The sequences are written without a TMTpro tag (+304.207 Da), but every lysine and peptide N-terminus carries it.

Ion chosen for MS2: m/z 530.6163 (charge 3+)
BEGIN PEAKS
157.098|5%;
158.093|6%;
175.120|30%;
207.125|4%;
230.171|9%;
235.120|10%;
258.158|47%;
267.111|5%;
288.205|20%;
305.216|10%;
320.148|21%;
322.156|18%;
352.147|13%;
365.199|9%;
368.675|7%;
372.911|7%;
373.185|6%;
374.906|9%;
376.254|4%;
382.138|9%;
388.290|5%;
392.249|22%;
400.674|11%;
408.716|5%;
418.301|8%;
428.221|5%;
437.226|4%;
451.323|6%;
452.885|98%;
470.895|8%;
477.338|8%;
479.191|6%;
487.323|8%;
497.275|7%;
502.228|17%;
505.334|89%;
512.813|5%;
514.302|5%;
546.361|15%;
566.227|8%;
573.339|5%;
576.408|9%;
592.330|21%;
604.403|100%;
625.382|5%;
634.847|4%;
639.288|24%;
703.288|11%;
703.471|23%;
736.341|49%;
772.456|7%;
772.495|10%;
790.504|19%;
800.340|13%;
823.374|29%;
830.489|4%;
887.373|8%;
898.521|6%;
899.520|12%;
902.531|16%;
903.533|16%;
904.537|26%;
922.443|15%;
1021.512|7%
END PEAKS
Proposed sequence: SLVVSPHEDM[Oxidation]R
Estimated confidence: confident
Mods: oxidation on M10; Elemental formula: C61[13C]7H113N17[15N]2O22S; Explained intensity: 66%; Cleavages seen: 9 of 10; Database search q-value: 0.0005; Residues the ladder does not order: E8-D9
Labelled peaks: 604.403 (b3); 505.334 (b2); 736.341 (y6-CH4SO); 258.158 (y2-CH4SO); 175.120 (y1); 823.374 (y7-CH4SO); 639.288 (y5-CH4SO); 703.471 (b4); 392.249 (b1); 320.148 (y5-CH4SO++); 790.504 (b5); 322.156 (y2); 502.228 (y4-CH4SO); 922.443 (y8-CH4SO); 800.340 (y6); 352.147 (y5++); 703.288 (y5); 400.674 (y6++); 235.120 (internal PH); 305.216 (whole tag); 772.495 (b5-H2O); 576.408 (a3); 382.138 (internal HED); 477.338 (a2); 887.373 (y7); 487.323 (b2-H2O); 566.227 (y4); 368.675 (y6-CH4SO++); 1021.512 (y9-CH4SO); 373.185 (y3-CH4SO); 158.093 (y1-NH3); 479.191 (internal PHED); 512.813 (b7++); 267.111 (internal HE); 634.847 (b9++); 207.125 (internal PH-CO)

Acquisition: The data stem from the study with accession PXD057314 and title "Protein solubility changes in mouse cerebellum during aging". Sample species: Mus musculus. The sample: run type: fraction series; material: cerebellum; fraction: 64. Protease: trypsin. Fragment spectra were generated by HCD and measured on Orbitrap Exploris 480.